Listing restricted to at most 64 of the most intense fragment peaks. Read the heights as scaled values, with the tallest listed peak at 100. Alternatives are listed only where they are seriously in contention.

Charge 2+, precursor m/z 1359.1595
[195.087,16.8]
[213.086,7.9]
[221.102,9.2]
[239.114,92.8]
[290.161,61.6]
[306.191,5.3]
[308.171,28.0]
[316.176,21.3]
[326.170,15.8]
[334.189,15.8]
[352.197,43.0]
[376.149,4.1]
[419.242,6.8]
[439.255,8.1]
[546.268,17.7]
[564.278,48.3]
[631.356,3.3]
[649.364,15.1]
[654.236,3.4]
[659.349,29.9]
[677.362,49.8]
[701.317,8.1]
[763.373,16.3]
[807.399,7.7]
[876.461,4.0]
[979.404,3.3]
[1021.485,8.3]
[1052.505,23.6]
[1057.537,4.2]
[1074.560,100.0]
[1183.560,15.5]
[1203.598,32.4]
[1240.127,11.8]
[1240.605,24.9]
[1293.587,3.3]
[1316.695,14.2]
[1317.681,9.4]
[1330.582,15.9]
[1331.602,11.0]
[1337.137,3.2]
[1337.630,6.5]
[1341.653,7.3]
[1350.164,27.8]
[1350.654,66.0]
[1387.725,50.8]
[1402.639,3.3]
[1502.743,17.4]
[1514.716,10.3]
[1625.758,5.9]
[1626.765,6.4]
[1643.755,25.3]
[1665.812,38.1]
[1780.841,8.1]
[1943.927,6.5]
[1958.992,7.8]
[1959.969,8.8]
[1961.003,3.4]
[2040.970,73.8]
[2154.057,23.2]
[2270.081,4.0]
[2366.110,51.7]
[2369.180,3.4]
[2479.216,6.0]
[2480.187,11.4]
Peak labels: 419.242 [y3 +IMR] | 763.373 [y6 +NTE] | 876.461 [y7 +I] | 1074.560 [y9 +PT] | 1203.598 [y10 +E] | 1316.695 [y11 +L] | 1387.725 [y12 +A] | 1502.743 [y13 +D] | 1665.812 [y14 +Y] | 1780.841 [y15 +D] | 1943.927 [y16 +Y] | 2040.970 [y17 +P] | 2154.057 [y18 +L] | 2366.110 [y20 +PD] | 1183.560 [y20++] | 2479.216 [y21 +L] | 239.114 [b2 +HT] | 352.197 [b3 +L] | 564.278 [b5 +PD] | 677.362 [b6 +L] | 1052.505 [b9 +PYD] | 1330.582 [b11 +YD] | 701.317 [b12++ +A] | 1514.716 [b13 +L] | 1643.755 [b14 +E] | 1057.537 [y9-NH3] | 221.102 [b2-H2O] | 334.189 [b3-H2O] | 546.268 [b5-H2O] | 659.349 [b6-H2O] | 1625.758 [b14-H2O] | 649.364 [a6] | 1350.164 [parent-H2O++] | 1350.654 [parent-NH3++] | 213.086 [int. PD] | 326.170 [int. LPD] | 376.149 [int. PYD] | 439.255 [int. LPDL] | 654.236 [int. PYDYD] | 1626.765 [b14-H2O 13C]
Shortlist: {"HTLPDLPYDYDALEPTINTEIMR": "confident, 99%"}
PTMs: none; Calculated mass: 2716.3054 Da; Mass error: -0.4 ppm; Explained intensity: 79%; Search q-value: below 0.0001; Organism: Nematostella vectensis; Residues whose order the peaks leave open: H1-T2, P4-D5, P15-T16, N18-E20, I21-R23

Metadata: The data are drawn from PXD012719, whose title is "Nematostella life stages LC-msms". The biological source of the sample is Nematostella vectensis. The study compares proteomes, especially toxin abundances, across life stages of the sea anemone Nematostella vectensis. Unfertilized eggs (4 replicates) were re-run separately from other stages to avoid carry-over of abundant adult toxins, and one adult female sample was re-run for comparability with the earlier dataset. Proteins were subjected to digestion with trypsin. Measured on Q Exactive (HCD).